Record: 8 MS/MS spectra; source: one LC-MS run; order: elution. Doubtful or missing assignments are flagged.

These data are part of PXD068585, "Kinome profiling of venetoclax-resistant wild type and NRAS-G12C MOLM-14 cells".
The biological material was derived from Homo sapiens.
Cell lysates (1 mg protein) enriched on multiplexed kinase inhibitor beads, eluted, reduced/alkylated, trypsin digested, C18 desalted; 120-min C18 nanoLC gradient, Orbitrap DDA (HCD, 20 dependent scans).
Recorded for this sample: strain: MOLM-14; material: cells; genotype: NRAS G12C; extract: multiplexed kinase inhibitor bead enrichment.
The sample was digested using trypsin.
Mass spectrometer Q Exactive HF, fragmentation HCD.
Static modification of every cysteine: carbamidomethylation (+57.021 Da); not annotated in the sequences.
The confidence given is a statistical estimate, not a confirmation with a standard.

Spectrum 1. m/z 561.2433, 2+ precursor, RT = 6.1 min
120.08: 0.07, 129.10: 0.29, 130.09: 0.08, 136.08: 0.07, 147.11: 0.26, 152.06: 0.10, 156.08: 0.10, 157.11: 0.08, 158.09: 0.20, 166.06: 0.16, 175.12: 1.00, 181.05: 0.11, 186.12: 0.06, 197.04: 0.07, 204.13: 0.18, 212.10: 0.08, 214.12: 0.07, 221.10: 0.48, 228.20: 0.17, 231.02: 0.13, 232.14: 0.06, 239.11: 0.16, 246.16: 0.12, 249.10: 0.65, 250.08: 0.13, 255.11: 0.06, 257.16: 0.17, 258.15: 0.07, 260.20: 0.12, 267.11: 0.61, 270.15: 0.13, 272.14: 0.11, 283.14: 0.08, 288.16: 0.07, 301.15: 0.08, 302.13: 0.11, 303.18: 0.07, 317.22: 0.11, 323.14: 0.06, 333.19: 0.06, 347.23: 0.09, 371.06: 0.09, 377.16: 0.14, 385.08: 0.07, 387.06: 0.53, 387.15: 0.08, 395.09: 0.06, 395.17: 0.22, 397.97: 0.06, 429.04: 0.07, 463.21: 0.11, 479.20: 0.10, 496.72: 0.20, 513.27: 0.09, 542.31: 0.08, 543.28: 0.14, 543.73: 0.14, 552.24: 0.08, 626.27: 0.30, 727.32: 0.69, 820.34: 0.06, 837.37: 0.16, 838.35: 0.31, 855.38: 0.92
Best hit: EHQTYCQR (prob. 99%)
Calculated mass: 1120.4720 Da
Precursor neutral mass: 1120.472 Da
Stretches of unproven order: none
Ion assignments:
Y immonium 136.08
y1-H2O 157.11
y1-NH3 158.09
y1 175.12
b2-H2O 249.10
b2 267.11
y2 303.18
b3-H2O 377.16
b3 395.17
y3 463.21
y7++ 496.72
p-H2O++ 552.24
y4 626.27
y5 727.32
y6-H2O 837.37
y6-NH3 838.35
y6 855.38

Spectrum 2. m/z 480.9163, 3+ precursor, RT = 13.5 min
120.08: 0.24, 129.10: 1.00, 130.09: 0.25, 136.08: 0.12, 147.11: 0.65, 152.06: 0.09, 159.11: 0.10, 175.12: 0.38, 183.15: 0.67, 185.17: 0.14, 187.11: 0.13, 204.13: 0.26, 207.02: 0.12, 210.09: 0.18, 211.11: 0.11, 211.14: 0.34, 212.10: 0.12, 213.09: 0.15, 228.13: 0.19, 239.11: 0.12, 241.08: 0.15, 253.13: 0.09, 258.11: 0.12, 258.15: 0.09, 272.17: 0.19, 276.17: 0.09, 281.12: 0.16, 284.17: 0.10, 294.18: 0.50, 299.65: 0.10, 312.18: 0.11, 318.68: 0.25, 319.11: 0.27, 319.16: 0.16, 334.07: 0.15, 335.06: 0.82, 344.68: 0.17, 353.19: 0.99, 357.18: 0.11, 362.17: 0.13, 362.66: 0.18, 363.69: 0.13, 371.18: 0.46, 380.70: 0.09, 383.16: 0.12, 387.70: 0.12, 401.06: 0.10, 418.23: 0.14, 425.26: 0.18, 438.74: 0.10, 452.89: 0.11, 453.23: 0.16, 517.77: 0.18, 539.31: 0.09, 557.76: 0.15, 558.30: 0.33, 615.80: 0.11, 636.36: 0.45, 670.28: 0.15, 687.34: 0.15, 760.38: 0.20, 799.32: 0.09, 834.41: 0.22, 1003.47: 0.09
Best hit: PLVQENPNHQHK (prob. 75%); or something unlisted (prob. 25%)
Precursor neutral mass: 1439.727 Da
Ion assignments:
y1-H2O 129.10
y1-NH3 130.09
y1 147.11
a2 183.15
b2 211.14
y2 284.17
y6++ 380.70
y9-NH3++ 557.76
y10++ 615.80
y6 760.38
y8 1003.47

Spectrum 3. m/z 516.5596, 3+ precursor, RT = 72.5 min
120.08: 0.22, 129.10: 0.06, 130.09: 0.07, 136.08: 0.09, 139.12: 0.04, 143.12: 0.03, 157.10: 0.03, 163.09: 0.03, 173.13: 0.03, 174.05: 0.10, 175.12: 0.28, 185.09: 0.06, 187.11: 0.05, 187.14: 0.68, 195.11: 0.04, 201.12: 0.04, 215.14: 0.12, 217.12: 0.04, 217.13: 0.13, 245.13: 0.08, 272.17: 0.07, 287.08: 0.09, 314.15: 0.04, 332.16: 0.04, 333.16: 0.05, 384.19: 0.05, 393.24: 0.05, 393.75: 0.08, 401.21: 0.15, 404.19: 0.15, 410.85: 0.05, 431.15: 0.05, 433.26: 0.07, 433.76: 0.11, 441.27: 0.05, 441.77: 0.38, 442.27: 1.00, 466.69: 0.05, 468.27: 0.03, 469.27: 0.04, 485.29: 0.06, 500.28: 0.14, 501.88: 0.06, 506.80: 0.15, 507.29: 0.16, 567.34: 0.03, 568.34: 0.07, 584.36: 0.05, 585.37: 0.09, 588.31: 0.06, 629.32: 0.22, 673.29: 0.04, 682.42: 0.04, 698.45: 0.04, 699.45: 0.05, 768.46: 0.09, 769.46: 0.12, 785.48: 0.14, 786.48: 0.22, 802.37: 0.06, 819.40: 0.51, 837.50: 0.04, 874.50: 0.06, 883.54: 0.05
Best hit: TTDGVYEGVAIGGDR and a calcium ion in place of two protons (+37.947 Da), position not fixed by the fragments (prob. 40%); or something unlisted (prob. 60%)
Precursor neutral mass: 1546.657 Da
Ion assignments:
Y immonium 136.08
y1 175.12
b2-H2O 185.09
y4 404.19
y12+++ 410.85
y6 588.31
y13++ 673.29

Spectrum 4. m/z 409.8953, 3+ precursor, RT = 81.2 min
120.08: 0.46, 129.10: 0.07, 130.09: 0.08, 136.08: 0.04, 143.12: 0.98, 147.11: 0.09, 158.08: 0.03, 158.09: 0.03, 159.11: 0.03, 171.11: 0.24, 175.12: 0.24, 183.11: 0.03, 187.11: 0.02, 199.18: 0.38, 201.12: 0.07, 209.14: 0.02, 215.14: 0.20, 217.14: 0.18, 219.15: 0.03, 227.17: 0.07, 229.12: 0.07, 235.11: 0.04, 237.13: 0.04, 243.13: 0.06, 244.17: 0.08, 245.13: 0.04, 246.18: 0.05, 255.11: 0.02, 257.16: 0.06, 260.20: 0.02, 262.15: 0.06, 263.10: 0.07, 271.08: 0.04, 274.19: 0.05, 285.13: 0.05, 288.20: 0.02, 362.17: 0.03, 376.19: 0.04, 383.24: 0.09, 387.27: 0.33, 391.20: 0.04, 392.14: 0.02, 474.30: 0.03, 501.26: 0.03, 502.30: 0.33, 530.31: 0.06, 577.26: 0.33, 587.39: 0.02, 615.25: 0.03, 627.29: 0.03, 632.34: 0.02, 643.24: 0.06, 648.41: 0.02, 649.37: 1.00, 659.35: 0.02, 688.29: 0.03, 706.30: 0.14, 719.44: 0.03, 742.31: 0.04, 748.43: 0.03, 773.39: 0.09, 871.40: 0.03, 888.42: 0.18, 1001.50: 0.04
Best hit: ILLDNEFHVK (prob. 99%)
Calculated mass: 1226.6659 Da
Precursor neutral mass: 1226.664 Da
Stretches of unproven order: none
Ion assignments:
F immonium 120.08
y1-H2O 129.10
y1-NH3 130.09
y1 147.11
a2 199.18
b2 227.17
y2 246.18
y3 383.24
y8++ 501.26
y4 530.31
y5 659.35
y6 773.39
y7-NH3 871.40
y7 888.42
y8 1001.50

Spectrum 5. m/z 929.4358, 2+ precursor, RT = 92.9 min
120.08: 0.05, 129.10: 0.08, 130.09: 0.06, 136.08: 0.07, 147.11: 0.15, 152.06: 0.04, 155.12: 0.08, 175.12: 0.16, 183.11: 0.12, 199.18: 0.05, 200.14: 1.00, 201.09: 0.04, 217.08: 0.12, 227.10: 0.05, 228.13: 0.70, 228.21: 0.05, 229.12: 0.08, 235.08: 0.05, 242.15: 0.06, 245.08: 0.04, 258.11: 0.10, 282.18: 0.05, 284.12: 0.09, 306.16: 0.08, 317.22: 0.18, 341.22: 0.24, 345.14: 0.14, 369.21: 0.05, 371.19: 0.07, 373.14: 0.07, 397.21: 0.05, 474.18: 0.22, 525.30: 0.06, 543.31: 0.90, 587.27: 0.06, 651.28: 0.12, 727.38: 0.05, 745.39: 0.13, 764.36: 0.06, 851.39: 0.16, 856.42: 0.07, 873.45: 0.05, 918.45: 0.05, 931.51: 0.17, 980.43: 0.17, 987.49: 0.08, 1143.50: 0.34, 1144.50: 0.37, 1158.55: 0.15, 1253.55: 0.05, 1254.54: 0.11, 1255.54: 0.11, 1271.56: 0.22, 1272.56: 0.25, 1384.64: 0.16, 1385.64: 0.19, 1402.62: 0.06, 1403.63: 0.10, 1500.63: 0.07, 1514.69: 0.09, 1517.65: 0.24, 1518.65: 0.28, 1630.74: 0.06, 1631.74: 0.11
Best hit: NLIDEDGNNQW[Oxidation]PEGLK (prob. 90%)
Calculated mass: 1856.8541 Da
Precursor neutral mass: 1856.857 Da
Stretches of unproven order: N1-L2, E5-D6, G7-N8, P12-E13, G14-L15
Ion assignments:
y1-H2O 129.10
y1-NH3 130.09
y1 147.11
a2 200.14
internal DE-CO 217.08
internal PE 227.10
b2 228.13
internal ID 229.12
internal DE 245.08
internal PEG 284.12
y3 317.22
b3 341.22
internal PEGL 397.21
y5-H2O 525.30
y5 543.31
y6-H2O 727.38
y6 745.39
y7-NH3 856.42
y7 873.45
y8 987.49
y10 1158.55
y12 1402.62
y12 isotope 1403.63
y13-NH3 1500.63
y13 1517.65
y13 isotope 1518.65
y14 1630.74
y14 isotope 1631.74

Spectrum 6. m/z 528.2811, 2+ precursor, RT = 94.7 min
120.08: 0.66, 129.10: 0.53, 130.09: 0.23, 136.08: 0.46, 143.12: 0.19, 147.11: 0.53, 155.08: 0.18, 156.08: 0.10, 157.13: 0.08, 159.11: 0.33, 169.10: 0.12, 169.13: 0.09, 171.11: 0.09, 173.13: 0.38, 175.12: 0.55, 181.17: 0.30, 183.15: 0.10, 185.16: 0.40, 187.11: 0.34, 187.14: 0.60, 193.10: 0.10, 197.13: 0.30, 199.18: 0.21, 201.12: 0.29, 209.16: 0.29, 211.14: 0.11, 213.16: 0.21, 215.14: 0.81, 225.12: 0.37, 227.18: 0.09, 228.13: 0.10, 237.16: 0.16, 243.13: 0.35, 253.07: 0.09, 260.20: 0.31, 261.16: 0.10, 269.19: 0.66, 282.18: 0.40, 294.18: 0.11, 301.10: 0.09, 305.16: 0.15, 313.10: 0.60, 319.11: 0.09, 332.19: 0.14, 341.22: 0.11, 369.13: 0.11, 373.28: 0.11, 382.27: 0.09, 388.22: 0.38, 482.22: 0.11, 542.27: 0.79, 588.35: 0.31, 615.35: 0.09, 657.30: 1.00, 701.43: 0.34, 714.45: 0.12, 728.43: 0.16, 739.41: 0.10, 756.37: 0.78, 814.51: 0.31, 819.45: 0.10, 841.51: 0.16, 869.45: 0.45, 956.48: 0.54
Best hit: VSLVDGYFR (prob. 99%)
Calculated mass: 1054.5447 Da
Precursor neutral mass: 1054.548 Da
Stretches of unproven order: G6-F8
Ion assignments:
F immonium 120.08
Y immonium 136.08
a2 159.11
b2-H2O 169.10
y1 175.12
b2 187.11
b3-H2O 282.18
y2-NH3 305.16
y4 542.27
y5 657.30
y6 756.37
y7 869.45
y8 956.48

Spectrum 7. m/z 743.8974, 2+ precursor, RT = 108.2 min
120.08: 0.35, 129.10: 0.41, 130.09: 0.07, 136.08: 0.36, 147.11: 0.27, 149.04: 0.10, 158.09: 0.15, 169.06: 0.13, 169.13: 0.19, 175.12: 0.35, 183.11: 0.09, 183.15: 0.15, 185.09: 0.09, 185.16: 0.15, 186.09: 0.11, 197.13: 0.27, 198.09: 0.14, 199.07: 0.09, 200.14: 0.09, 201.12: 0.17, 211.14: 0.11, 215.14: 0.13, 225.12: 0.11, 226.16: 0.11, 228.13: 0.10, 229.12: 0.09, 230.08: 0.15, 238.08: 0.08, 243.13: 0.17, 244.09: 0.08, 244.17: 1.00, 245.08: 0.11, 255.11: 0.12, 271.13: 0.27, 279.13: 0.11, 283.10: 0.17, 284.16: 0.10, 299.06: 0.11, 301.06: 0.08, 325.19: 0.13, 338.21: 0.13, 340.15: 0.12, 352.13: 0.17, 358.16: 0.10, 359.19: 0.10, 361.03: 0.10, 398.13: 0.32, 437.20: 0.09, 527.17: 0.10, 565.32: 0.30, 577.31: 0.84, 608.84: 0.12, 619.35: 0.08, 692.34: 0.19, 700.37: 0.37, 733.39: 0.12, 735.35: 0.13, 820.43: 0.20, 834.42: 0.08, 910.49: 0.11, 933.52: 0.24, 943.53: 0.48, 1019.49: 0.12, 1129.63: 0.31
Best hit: [Acetyl]-DISPVLKDPASFR (prob. 70%); or something unlisted (prob. 30%)
Precursor neutral mass: 1485.780 Da
Ion assignments:
F immonium 120.08
y1-NH3 158.09
y1 175.12
a2 243.13
b2 271.13
internal SPV 284.16
b3-H2O 340.15
b3 358.16
b4-H2O 437.20
y10++ 565.32
y5 577.31
y11++ 608.84
y6 692.34
y7 820.43
b8 910.49
y8 933.52
y10 1129.63

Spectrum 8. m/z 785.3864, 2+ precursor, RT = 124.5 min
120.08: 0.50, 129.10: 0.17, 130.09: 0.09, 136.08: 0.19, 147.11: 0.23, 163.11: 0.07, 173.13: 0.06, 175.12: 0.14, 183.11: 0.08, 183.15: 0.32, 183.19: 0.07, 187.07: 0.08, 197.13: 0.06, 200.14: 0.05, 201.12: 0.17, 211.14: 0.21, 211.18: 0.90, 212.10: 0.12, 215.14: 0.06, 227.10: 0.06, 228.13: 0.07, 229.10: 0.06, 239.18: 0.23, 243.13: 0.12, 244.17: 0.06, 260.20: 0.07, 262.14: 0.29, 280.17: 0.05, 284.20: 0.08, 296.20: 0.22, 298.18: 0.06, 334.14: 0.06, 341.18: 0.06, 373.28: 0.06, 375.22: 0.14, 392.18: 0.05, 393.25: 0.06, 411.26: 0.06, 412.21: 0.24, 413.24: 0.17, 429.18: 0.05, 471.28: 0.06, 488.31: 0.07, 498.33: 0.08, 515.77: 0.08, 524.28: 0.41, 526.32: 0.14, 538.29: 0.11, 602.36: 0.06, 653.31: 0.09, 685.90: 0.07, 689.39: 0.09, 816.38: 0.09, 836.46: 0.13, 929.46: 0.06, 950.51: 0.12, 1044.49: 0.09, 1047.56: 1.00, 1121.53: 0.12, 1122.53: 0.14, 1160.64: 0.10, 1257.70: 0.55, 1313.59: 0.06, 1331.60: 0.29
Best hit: [Delta:H(2)C(2)]-VLGTEDLYDYIDK (prob. 85%); or something unlisted (prob. 15%)
Calculated mass: 1568.7610 Da
Precursor neutral mass: 1568.758 Da
Stretches of unproven order: V1-L2, T4-E5
Ion assignments:
y1-H2O 129.10
y1-NH3 130.09
Y immonium 136.08
y1 147.11
a2 211.18
b2 239.18
y2 262.14
b3 296.20
y3 375.22
internal DLY 392.18
y4 538.29
y5 653.31
y6 816.38
y7 929.46
y8 1044.49
y11-H2O 1313.59
y11 1331.60